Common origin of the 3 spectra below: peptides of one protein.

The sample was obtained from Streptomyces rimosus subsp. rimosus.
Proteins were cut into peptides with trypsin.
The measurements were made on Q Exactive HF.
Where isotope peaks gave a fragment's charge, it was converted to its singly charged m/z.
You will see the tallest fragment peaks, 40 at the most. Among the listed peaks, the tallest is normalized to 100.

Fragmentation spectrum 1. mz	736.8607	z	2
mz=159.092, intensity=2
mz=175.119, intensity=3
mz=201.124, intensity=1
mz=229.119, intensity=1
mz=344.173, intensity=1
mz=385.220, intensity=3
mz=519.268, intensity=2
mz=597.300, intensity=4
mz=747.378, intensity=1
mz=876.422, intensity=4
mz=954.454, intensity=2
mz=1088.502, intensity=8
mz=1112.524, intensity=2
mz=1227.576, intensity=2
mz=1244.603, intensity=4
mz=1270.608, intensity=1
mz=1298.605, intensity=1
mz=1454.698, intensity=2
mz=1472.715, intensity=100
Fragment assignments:
- 159.09: imm W
- 175.12: y1+
- 201.12: a2+
- 229.12: b2+
- 344.17: y2-NH3+
- 385.22: b3+
- 519.27: y4+
- 597.30: b5+
- 747.38: y6+
- 876.42: y7+
- 954.45: b8+
- 1088.50: y9+
- 1112.52: b10+
- 1227.58: y10-NH3+
- 1244.60: y10+
- 1270.61: a11+
- 1298.61: b11+
- 1472.72: prec+
Peptide: VERPDEVESAWR (confidence 0.99)

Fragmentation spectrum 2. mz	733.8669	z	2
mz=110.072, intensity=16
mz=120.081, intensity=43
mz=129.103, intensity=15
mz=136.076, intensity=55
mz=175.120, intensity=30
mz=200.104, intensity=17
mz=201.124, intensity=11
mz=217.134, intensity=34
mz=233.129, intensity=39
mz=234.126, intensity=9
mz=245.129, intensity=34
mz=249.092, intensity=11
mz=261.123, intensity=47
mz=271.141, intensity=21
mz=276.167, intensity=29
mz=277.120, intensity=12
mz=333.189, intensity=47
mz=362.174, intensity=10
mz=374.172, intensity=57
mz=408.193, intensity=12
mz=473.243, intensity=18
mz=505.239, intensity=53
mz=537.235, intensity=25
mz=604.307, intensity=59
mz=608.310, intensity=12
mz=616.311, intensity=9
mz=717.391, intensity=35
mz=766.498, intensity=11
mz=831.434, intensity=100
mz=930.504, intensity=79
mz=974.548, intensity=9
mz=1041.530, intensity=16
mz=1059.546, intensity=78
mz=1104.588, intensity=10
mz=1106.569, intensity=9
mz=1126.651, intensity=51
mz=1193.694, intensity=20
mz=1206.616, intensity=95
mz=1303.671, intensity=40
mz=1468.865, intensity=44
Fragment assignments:
- 120.08: imm F
- 136.08: imm Y
- 175.12: y1+
- 217.13: int PF-CO
- 233.13: a2+
- 245.13: int PF
- 261.12: b2+
- 277.12: int FE
- 333.19: y3+
- 374.17: int PFE
- 408.19: b3+
- 473.24: int PFEV
- 505.24: y5+
- 537.24: b4+
- 604.31: y6+
- 717.39: y7+
- 831.43: y8+
- 930.50: y9+
- 1041.53: y10-H2O+
- 1059.55: y10+
- 1206.62: y11+
- 1303.67: y12+
Peptide: YPFEVNLVGDASR (confidence 0.99)

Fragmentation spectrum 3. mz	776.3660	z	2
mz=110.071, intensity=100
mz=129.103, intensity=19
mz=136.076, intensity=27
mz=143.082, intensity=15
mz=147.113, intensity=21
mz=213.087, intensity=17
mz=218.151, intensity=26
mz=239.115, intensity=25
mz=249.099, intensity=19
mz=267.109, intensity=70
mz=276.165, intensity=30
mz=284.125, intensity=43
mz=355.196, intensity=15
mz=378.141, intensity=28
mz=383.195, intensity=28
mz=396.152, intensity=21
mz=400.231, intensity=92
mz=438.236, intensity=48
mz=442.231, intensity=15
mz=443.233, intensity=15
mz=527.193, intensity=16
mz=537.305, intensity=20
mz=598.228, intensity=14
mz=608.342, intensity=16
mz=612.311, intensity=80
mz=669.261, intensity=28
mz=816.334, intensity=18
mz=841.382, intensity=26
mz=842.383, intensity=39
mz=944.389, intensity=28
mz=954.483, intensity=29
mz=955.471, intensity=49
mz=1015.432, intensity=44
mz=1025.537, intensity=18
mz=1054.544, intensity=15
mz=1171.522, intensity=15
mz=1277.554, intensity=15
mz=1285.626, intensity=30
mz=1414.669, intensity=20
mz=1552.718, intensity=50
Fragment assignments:
- 110.07: imm H
- 129.10: y1-H2O+
- 136.08: imm Y
- 143.08: int AA
- 147.11: y1+
- 218.15: y2+
- 239.12: a2+
- 249.10: b2-H2O+
- 267.11: b2+
- 378.14: b3-H2O+
- 396.15: b3+
- 438.24: y4+
- 527.19: b4+
- 537.31: y5+
- 598.23: b5+
- 608.34: y6+
- 669.26: b6+
- 816.33: b7+
- 944.39: b8+
- 1015.43: b9+
- 1025.54: y10+
- 1171.52: b11+
- 1285.63: y12+
- 1414.67: y13+
Peptide: HEEMAAFQAVGYAK (confidence 0.99)

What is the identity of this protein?
Thiamine pyrophosphate-containing protein YdaP (ydaP, A0ABY3YWH3).

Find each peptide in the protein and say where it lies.
HEEMAAFQAVGYAK (50-63), YPFEVNLVGDASR (311-323), VERPDEVESAWR (519-530).

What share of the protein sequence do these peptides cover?
39 of the 601 residues, or 6%.